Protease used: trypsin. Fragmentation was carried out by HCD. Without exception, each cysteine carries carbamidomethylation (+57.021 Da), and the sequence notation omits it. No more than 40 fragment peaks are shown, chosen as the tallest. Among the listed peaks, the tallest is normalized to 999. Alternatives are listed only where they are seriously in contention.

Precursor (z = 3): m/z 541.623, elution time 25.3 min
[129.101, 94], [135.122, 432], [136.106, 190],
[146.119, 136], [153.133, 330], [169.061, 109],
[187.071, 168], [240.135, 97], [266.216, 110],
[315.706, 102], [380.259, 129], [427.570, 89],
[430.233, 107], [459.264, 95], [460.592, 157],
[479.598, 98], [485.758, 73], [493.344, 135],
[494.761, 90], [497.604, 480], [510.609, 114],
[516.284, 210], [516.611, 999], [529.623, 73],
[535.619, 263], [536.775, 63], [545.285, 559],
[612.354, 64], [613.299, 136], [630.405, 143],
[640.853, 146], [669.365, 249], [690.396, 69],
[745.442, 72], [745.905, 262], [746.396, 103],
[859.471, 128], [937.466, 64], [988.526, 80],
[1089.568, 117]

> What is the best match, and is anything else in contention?
EGVK[+6.0201]TENNDHINLK[+6.0201] (very strong)

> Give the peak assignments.
y1-H2O	135.12
y1	153.13
precursor-H2O^3	535.62
y11^2	669.37
y1-NH3	136.11
b2	187.07
y5	630.41
b11-H2O^2	613.30
y4	493.34
y3	380.26
y7	859.47
y2	266.22
b2-H2O	169.06
y5^2	315.71
y12^3	479.60